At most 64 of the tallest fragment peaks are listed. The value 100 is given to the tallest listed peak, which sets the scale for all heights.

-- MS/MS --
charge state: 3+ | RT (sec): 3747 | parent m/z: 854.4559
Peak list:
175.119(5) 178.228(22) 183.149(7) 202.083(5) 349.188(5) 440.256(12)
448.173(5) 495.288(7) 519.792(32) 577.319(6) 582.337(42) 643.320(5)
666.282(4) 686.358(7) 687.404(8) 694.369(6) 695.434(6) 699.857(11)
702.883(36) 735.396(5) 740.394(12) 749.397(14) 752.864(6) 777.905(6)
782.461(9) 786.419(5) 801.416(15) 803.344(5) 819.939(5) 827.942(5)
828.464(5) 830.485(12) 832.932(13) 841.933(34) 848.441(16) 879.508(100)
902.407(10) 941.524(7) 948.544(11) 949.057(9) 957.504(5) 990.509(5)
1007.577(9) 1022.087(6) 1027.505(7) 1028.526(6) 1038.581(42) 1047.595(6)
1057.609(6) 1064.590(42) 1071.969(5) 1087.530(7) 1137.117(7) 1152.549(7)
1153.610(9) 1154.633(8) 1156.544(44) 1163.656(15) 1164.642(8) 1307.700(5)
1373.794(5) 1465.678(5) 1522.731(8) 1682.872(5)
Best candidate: SSSGEAFHVGKTPIVGQPSIPGGPVR (prob. 99%)
Elemental formula: C113H181N33O35 | Precursor error: +2.4 ppm | Matched intensity: 56% | Bonds covered: 16 of 25 | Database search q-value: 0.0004 | Observed mass: 2560.346 Da | Residues the ladder does not order: S1-E5, G10-K11, P21-V25
Assigned peaks:
175.119,y1 +R
582.337,y6
695.434,y7 +I
782.461,y8 +S
879.508,y9 +P
440.256,y9++
1007.577,y10 +Q
1064.590,y11 +G
1163.656,y12 +V
1373.794,y14 +PI
687.404,y14++
830.485,y17++ +GKT
948.544,y19++ +HV
1022.087,y20++ +F
1057.609,y21++ +A
448.173,b5
666.282,b7 +AF
803.344,b8 +H
902.407,b9 +V
1087.530,b11 +GK
643.320,b13++ +TP
699.857,b14++ +I
749.397,b15++ +V
777.905,b16++ +G
1682.872,b17 +Q
841.933,b17++
990.509,b20++ +PSI
495.288,y10-H2O++
740.394,b15-H2O++
832.932,b17-H2O++
848.441,precursor-H2O+++

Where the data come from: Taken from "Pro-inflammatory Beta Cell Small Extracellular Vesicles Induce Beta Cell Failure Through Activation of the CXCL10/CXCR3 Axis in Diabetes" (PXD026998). Species of origin: Mus musculus. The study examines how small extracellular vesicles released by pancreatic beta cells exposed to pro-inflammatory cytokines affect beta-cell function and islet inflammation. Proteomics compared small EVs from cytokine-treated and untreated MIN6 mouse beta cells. The sample: strain: MIN6; material: small extracellular vesicles from beta cells; treatment: pro-inflammatory cytokines. The proteins were cleaved with trypsin. Mass spectrometer: Orbitrap Fusion Lumos. Fragmentation method: HCD.